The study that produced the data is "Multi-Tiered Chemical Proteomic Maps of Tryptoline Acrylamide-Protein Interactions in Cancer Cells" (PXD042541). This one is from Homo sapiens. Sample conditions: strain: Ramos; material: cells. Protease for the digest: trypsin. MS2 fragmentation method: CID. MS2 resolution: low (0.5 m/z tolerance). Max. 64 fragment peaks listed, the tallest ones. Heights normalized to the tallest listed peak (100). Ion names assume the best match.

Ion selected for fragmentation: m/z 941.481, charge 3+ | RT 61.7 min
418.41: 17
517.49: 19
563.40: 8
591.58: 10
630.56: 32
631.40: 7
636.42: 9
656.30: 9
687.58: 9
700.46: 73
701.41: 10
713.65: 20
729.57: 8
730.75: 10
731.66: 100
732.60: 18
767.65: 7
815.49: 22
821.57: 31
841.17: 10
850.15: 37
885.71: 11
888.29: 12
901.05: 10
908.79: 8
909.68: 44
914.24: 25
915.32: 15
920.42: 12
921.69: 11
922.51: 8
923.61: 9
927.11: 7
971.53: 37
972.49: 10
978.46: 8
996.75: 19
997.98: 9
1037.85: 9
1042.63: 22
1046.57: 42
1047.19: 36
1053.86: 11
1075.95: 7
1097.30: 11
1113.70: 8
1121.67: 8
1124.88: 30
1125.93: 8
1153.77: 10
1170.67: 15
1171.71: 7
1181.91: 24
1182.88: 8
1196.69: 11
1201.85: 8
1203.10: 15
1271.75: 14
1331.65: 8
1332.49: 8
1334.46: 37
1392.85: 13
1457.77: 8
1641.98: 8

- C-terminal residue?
  Histidine, i.e. H.

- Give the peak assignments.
  700.46 = y7, 815.49 = y8 +D, 971.53 = y10 +GV, 1042.63 = y11 +A, 1113.70 = y12 +A, 1170.67 = y13 +G, 1271.75 = y14 +T, 636.42 = y14^2, 1457.77 = y16 +GE, 729.57 = y16^2, 1641.98 = y18 +PS, 821.57 = y18^2, 850.15 = y19^2 +G, 885.71 = y20^2 +A, 914.24 = y21^2 +G, 1046.57 = y24^2 +PPA, 1097.30 = y25^2 +T, 1153.77 = y26^2 +L, 1203.10 = y27^2 +V, 418.41 = b1 +(tmtpro)-L, 517.49 = b2 +V, 630.56 = b3 +L, 731.66 = b4 +T, 996.75 = b7 +PPA, 1053.86 = b8 +G, 1124.88 = b9 +A, 1181.91 = b10 +G, 1334.46 = b27^2, 841.17 = y19-H2O^2, 1037.85 = y24-H2O^2, 713.65 = b4-H2O, 767.65 = b14-H2O^2, 631.40 = b3 13C, 701.41 = y7 13C, 732.60 = b4 13C, 972.49 = y10 13C, 1125.93 = b9 13C, 1171.71 = y13 13C, 1182.88 = b10 13C

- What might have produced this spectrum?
  (tmtpro)-LVLTPPAGAGPSGETGAAGVDGGC(cam)GGRH (99%)

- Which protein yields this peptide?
  Hormone-sensitive lipase (LIPE, Q05469), residues 1049 to 1076.